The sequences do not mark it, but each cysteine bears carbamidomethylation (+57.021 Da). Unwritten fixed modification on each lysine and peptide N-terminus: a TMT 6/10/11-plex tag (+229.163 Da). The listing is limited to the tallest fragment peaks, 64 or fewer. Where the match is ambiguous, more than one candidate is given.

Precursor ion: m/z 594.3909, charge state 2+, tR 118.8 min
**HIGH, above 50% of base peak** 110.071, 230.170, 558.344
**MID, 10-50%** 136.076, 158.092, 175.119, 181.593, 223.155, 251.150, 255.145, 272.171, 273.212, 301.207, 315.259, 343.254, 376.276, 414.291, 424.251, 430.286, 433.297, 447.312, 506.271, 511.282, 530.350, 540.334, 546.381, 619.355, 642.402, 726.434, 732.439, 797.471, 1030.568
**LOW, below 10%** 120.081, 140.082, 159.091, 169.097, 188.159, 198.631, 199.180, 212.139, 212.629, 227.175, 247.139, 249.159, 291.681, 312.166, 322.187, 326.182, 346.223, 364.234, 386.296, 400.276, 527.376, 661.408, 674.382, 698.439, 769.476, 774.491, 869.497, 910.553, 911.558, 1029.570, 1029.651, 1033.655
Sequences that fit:
1. AILDLGK (50%)
2. ALLDLGK (50%)
Measured neutral mass: 1186.767 Da
Peak identities for the first candidate:
ion	m/z
intact tag	230.170
b4	642.402
b1	301.207
y3	546.381
y1	376.276
b2	414.291
a1	273.212
y2	433.297
y4	661.408
y5	774.491
a2	386.296
b3	527.376
Likely interfering peptide: ISQPAALHILYAPR, charge 3, m/z 593.69; its peaks: y1 175.119, y2 272.171, b2 430.286, y4 506.271, b3 558.344, y5 619.355, b5 726.434, y6 732.439, b6 797.471, y7 869.497, b7 910.553

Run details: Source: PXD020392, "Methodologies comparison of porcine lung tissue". Sample from Sus scrofa domesticus. Recorded for this sample: material: lung tissue; tmt mix: control and hydrogen sulfide inhalation lung samples; fraction: fraction 4. Digestion: trypsin. Spectra were acquired by HCD fragmentation; the instrument was Orbitrap Fusion Lumos.